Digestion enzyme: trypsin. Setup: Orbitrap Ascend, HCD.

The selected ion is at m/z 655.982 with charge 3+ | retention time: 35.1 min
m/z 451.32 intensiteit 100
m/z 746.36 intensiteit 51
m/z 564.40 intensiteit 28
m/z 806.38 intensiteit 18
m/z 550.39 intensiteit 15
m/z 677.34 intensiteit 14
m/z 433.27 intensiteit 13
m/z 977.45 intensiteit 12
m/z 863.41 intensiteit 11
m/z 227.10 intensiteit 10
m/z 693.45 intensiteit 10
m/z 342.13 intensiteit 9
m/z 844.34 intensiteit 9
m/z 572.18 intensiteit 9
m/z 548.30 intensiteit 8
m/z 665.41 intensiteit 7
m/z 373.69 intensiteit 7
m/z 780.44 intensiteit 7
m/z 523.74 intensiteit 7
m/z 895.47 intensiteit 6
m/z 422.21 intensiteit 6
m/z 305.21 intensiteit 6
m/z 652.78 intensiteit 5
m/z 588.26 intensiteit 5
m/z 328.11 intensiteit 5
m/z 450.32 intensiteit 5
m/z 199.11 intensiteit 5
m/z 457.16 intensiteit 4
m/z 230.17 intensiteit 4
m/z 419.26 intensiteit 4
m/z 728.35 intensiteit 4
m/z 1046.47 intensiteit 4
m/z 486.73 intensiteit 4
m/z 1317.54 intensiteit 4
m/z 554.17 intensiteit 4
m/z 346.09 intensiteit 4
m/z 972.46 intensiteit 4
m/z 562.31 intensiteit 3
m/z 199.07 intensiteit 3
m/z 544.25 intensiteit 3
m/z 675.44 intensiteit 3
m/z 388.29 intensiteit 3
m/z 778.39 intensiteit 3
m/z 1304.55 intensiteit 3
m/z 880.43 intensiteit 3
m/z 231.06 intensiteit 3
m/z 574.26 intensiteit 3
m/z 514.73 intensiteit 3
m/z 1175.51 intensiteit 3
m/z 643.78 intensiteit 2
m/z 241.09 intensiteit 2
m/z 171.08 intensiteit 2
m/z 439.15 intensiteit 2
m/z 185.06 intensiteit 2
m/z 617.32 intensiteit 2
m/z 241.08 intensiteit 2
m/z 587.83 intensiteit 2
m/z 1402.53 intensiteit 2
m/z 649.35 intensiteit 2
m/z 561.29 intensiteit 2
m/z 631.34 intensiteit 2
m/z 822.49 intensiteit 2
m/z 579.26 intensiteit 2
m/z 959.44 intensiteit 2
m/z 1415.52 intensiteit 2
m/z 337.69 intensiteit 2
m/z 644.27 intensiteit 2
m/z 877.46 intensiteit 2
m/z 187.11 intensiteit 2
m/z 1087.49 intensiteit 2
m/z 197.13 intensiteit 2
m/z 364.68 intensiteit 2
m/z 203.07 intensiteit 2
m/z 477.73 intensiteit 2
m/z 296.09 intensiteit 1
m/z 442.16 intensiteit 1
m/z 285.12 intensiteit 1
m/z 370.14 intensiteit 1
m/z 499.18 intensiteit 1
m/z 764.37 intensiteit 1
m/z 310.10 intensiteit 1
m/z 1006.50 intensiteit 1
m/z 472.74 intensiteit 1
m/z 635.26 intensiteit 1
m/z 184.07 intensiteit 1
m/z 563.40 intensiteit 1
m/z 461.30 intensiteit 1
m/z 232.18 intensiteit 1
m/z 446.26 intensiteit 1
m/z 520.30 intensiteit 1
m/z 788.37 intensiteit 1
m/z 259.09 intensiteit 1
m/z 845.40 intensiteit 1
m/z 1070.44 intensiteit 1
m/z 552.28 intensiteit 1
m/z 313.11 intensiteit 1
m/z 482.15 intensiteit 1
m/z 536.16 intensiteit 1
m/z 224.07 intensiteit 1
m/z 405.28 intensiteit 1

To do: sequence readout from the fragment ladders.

Precursor m/z 655.982 at 3+ works out to 1964.924 Da neutral mass.

Reading the y ions from the C-terminus, with water plus a proton (19.018) as the start:
y1 451.32: +432.30 = K(+304.21)
y2 564.40: +113.08 = L/I
y3 693.45: +129.05 = E
y4 822.49: +129.04 = E
Gap from the last y ion to MH+: 1143.44 = an open gap

b series, read from the N-terminus, starting from a proton (1.007):
b1 419.26: +418.25 = N with the terminal +304.21
b2 548.30: +129.04 = E
b3 677.34: +129.04 = E
b4 806.38: +129.04 = E
b5 863.41: +57.03 = G
b6 977.45: +114.04 = N
b? 1402.53: +425.08 = an open gap
Difference between MH+ less water and the last b ion: 545.39 = perhaps K(+304.21) + L/I (order unknown)

Joining the ladders at b 977.45 and y 822.49: 167.00 = S(+79.97)

So the match is [+304.2071]-NEEEGNS[+79.9663]EEIK[+304.2071], and its mass works out to 1964.923 Da. The steps do not tell L from I, so the letters chosen there are not shown by the ladders.

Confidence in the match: near certain
Fragment matches:
- 451.32: y1
- 564.40: y2
- 806.38: b4
- 677.34: b3
- 977.45: b6
- 863.41: b5
- 693.45: y3
- 548.30: b2
- 305.21: intact tag
- 419.26: b1
- 1046.47: b7-H3PO4
- 486.73: y5-NH3^2
- 972.46: y5-NH3
- 675.44: y3-H2O
- 778.39: a4
- 1304.55: b9-H3PO4
- 1175.51: b8-H3PO4
- 241.08: internal EE-H2O
- 1402.53: b9
- 649.35: a3
- 822.49: y4
- 959.44: b6-H2O
- 446.26: y5-H3PO4^2
- 520.30: a2
- 788.37: b4-H2O
- 259.09: internal EE
- 845.40: b5-H2O